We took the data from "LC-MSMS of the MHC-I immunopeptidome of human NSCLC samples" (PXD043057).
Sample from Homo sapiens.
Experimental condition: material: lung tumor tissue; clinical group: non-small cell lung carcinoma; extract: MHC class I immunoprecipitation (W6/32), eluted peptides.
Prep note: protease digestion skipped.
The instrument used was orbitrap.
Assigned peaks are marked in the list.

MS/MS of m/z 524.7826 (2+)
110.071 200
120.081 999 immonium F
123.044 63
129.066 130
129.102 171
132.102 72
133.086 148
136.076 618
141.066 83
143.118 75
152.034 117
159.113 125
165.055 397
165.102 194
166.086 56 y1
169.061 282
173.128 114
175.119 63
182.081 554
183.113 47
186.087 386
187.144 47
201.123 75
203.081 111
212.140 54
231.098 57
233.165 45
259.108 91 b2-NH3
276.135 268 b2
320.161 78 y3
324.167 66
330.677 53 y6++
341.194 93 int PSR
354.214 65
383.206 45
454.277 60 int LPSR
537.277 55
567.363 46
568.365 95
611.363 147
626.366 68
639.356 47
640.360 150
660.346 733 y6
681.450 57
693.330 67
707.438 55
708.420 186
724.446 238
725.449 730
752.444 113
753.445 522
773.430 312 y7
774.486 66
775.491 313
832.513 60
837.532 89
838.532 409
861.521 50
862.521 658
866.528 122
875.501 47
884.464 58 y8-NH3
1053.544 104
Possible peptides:
- FQLPSRPGF - 0.98
Modified residues: none
Chemical formula: C50H73N13O12
Bonds covered: 4 of 8
Protein's organism: Homo sapiens
Residues whose order the peaks leave open: F1-Q2, P4-R6, P7-G8